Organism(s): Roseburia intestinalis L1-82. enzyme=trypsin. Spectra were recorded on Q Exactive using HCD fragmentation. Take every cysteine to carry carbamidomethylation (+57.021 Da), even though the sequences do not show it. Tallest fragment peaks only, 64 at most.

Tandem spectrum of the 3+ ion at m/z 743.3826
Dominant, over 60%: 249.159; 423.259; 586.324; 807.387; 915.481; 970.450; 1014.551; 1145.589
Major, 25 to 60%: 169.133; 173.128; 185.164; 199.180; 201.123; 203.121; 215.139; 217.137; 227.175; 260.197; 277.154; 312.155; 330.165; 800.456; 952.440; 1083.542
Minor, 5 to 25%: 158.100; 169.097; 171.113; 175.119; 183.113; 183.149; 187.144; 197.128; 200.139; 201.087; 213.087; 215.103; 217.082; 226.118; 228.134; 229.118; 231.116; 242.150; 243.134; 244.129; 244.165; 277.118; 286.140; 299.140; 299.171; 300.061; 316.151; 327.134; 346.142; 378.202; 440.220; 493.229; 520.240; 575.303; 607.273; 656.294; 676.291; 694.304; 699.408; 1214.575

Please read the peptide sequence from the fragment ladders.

The precursor has m/z 743.3826 and charge 3+, which gives a neutral mass of 2227.126 Da.

With water plus a proton (19.018) as the starting point, the y ladder from the C-terminus reads:
y2 260.197: +241.179 = perhaps K + L/I (order unknown)
y3 423.259: +163.062 = Y
y4 586.324: +163.065 = Y
y5 699.408: +113.084 = L/I
y6 800.456: +101.048 = T
y7 915.481: +115.025 = D
y8 1014.551: +99.070 = V
y9 1145.589: +131.038 = M
The whole peptide (MH+) lies 1082.54 above the last y ion, matching a gap, not read here

b ions, from the N-terminus, starting at a proton (1.007):
b2 244.129: +243.122 = perhaps D + K, or R + S (order unknown)
b4 520.240: +276.111 = perhaps E + F (order unknown)
b5 607.273: +87.033 = S
b6 694.304: +87.031 = S
b7 807.387: +113.083 = L/I
b8 970.450: +163.063 = Y
b9 1083.542: +113.092 = L/I
b10 1214.575: +131.033 = M

Putting the steps together: (243.122 Da)(276.111 Da)SSLYLMVDTLYY(241.179 Da). This is not a full sequence. L = Leu or Ile.

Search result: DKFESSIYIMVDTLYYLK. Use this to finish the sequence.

243.122: DK, 243.122 by calculation
276.111: FE, 276.111 by calculation
241.179: LK, 241.179 by calculation
Total: 2227.112 Da calculated, 2227.126 Da from the precursor.

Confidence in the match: almost certain
Peak assignments:
internal SI-28 173.128
internal SI-18 183.113
internal TL-28 187.144
internal TL-18 197.128
internal SI 201.123
internal MV-28 203.121
internal VD 215.103
internal TL 215.139
internal ES 217.082
b2-18 226.118
internal MV 231.116
b2 244.129
internal IY-28 249.159
y2 260.197
internal FE 277.118
internal IY 277.154
internal YY-28 299.140
internal DTL-18 312.155
internal VDT 316.151
internal YY 327.134
internal DTL 330.165
internal MVD 346.142
internal TLY 378.202
y3 423.259
internal LYY 440.220
internal DTLY 493.229
b4 520.240
y4 586.324
b5 607.273
b6-18 676.291
b6 694.304
y5 699.408
y6 800.456
b7 807.387
y7 915.481
b8-18 952.440
b8 970.450
y8 1014.551
b9 1083.542
y9 1145.589
b10 1214.575